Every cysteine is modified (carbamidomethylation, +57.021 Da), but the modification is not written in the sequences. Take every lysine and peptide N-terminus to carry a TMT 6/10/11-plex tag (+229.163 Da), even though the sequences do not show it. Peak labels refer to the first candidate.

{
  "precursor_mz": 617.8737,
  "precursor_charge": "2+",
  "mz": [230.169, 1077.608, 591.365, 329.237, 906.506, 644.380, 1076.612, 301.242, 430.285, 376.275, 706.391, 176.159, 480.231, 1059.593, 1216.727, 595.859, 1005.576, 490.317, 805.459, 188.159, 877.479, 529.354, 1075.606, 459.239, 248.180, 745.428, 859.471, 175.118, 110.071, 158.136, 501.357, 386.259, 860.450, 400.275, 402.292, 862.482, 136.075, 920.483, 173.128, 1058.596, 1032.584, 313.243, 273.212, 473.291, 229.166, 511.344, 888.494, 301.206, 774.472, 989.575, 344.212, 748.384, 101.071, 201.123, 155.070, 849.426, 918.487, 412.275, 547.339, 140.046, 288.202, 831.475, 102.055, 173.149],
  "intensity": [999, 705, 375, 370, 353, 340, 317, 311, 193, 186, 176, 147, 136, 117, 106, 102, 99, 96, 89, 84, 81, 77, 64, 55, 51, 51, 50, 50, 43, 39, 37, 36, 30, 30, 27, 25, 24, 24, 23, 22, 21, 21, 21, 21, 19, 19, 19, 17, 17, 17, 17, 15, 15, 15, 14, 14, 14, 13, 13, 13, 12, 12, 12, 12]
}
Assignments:
* 173.128 = internal-TV-CO
* 201.123 = internal-TV
* 230.169 = intact tag
* 301.242 = a1
* 329.237 = b1
* 376.275 = y1
* 402.292 = a2
* 412.275 = b2-H2O
* 430.285 = b2
* 473.291 = y2-NH3
* 490.317 = y2
* 501.357 = a3
* 511.344 = b3-H2O
* 529.354 = b3
* 591.365 = y3
* 644.380 = b4
* 706.391 = y4
* 745.428 = b5
* 805.459 = y5
* 831.475 = a6
* 859.471 = b6
* 888.494 = y6-H2O
* 906.506 = y6
Peptide: VTVDTNK
Confidence: 0.99
Modifications: only the fixed ones | Molecular formula: C48[13C]8H97N11[15N]2O17 | Theoretical neutral mass: 1233.7334 Da | Precursor mass error: -0.5 ppm | Share of listed intensity explained: 59% | Bonds covered: 6 of 6 | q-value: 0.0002 | Source protein: Protein PTHB1 (NEMVEDRAFT_v1g10499, A7STA0) | Residues: 549-555 | Observed mass: 1233.733 Da | Order taken from the database: none

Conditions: The sample material stems from Nematostella vectensis. Experimental condition: material: decellularized mesoglea (extracellular matrix). Cleaved with trypsin. Acquisition instrument: Q Exactive.